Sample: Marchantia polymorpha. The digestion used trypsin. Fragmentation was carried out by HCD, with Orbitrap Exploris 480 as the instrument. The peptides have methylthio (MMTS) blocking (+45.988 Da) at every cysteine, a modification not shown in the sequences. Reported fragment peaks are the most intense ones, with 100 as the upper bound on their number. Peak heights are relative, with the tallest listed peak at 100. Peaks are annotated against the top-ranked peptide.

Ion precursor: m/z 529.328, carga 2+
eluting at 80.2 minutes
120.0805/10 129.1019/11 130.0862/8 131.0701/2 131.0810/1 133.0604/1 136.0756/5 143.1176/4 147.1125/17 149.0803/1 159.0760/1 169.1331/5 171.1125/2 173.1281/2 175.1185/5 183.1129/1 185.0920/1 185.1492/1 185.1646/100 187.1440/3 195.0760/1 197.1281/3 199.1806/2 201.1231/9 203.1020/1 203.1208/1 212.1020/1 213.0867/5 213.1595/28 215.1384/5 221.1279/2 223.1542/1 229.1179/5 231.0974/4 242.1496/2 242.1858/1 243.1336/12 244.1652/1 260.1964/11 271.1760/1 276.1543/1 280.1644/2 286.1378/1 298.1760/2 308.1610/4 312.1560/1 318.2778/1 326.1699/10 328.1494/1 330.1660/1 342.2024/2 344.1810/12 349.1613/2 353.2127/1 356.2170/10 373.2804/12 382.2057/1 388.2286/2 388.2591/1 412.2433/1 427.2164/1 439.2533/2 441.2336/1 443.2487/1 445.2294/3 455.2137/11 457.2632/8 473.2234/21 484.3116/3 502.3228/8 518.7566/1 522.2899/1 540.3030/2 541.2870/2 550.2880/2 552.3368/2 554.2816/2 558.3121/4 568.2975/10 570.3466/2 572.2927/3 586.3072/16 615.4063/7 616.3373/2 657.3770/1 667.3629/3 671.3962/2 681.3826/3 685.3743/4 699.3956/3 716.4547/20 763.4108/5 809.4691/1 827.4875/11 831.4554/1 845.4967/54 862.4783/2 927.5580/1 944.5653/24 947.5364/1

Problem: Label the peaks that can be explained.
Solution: 129.10 [y1-H2O] | 130.09 [y1-NH3] | 147.11 [y1] | 185.16 [a2] | 187.14 [int TL-CO] | 197.13 [int TL-H2O] | 201.12 [int VE-CO] | 203.10 [int ET-CO] | 213.09 [int ET-H2O] | 213.16 [b2] | 215.14 [int TL] | 229.12 [int VE] | 231.10 [int ET] | 242.19 [y2-H2O] | 243.13 [int LE] | 260.20 [y2] | 312.16 [int VET-H2O] | 326.17 [int ETL-H2O] | 330.17 [int VET] | 342.20 [b3] | 344.18 [int ETL] | 356.22 [int LEL] | 373.28 [y3] | 443.25 [b4] | 457.26 [int TLEL] | 473.22 [int ETLE] | 484.31 [y4-H2O] | 502.32 [y4] | 615.41 [y5] | 657.38 [a6] | 667.36 [b6-H2O] | 685.37 [b6] | 716.45 [y6] | 827.49 [y7-H2O] | 845.50 [y7] | 944.57 [y8]

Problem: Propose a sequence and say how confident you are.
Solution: IVETLELIK (confidence 0.99)

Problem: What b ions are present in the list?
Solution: b2, b3, b4 and b6.